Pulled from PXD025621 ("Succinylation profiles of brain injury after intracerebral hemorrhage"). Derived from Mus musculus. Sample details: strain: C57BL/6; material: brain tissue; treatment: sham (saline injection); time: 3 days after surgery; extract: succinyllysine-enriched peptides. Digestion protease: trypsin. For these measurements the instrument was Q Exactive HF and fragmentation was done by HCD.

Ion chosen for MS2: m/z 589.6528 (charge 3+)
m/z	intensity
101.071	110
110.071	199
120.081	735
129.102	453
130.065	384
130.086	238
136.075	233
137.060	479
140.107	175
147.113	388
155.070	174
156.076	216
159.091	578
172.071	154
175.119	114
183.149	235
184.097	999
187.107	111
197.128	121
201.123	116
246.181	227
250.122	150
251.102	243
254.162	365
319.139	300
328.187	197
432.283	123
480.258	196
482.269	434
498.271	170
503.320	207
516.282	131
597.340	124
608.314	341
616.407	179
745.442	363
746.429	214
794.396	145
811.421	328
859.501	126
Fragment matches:
159.091,imm(W)
129.102,y1-H2O
147.113,y1
254.162,b2
745.442,y7
608.314,b5
130.086,y1-NH3
246.181,y2
503.320,y5
480.258,b4
616.407,y6
794.396,b6
432.283,y4
101.071,imm(Q)
Best match: PRPEQWK(+100.02)EIASVVK
Confidence: good
PTMs: succinylation on K7
Chemical formula: C80H127N21O24
Monoisotopic mass: 1765.9363 Da
Precursor mass error: +0.2 ppm
Matched intensity: 36%
Cleavages seen: 10 of 13
Peptide ends: one end was not made by the enzyme